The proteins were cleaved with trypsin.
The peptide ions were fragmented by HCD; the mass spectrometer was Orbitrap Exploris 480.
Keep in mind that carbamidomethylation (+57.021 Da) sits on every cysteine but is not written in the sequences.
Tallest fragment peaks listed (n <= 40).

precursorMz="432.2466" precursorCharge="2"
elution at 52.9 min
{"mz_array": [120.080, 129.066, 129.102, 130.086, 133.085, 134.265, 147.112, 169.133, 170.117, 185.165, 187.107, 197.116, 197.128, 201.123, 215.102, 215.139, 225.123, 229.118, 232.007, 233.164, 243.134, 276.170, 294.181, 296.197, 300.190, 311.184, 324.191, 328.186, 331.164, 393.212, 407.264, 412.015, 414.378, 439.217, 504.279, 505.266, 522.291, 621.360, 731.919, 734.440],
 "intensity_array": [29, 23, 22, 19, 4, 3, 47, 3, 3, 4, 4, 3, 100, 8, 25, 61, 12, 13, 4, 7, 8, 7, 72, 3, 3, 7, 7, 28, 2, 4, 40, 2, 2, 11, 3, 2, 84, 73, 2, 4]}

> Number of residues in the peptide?
The peptide has 7 residues.

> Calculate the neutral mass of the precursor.
Neutral mass = 2 × (m/z − 1.00728) = 862.479 Da.

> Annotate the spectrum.
- imm. F, 120.080
- y1-H2O, 129.102
- y1-NH3, 130.086
- y1, 147.112
- int. VD-CO, 187.107
- int. DL-CO, 201.123
- int. VD, 215.102
- a2, 215.139
- b2-H2O, 225.123
- int. DL, 229.118
- b2, 243.134
- y2-H2O, 276.170
- y2, 294.181
- y5++, 311.184
- b3-H2O, 324.191
- int. IVD, 328.186
- y3, 407.264
- b4-H2O, 439.217
- y4-H2O, 504.279
- y4-NH3, 505.266
- y4, 522.291
- y5, 621.360
- y6, 734.440

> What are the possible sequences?
EIVDLFK
How sure: 0.99

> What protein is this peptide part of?
glutathione transferase (GSTL3, I1L8Q0, Glycine max), residues 224 to 230; it is shared, with other genes numbering 5.

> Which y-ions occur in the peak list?
y1, y2, y3, y4, y5 and y6.